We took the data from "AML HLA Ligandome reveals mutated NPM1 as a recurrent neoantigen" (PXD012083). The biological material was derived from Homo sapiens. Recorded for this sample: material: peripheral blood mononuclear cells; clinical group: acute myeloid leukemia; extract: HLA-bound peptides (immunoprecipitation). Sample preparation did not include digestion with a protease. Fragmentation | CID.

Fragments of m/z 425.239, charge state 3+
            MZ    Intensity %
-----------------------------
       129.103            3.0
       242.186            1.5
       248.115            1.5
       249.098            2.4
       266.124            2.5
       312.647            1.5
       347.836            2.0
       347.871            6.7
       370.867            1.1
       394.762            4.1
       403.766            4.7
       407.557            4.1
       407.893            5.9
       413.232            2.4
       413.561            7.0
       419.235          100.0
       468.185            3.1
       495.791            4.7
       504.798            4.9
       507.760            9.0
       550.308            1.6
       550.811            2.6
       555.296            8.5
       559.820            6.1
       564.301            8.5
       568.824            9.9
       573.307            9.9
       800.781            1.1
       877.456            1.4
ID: HQSDRYVKIK [0.99]
Modified residues: none
Chemical formula: C56H92N18O16
Calculated monoisotopic mass: 1272.6939 Da
Intensity explained: 78%
Bond coverage: 6 of 9
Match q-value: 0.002
Protein match: Large ribosomal subunit protein eL32 (RPL32, P62910)
Organism: Homo sapiens
Precursor neutral mass: 1272.695 Da
Order not shown by the fragments: S3-D4, Y6-K8
Peak identities: 419.235: prec-18^3+, 568.824: y9^2+, 507.760: b8^2+, 555.296: b9-18^2+, 564.301: b9^2+, 559.820: y9-18^2+, 504.798: y8^2+, 495.791: y8-18^2+, 403.766: y6^2+, 468.185: b4, 129.103: y1-18, 266.124: b2, 249.098: b2-17, 248.115: b2-18, 242.186: y2-18, 312.647: b5^2+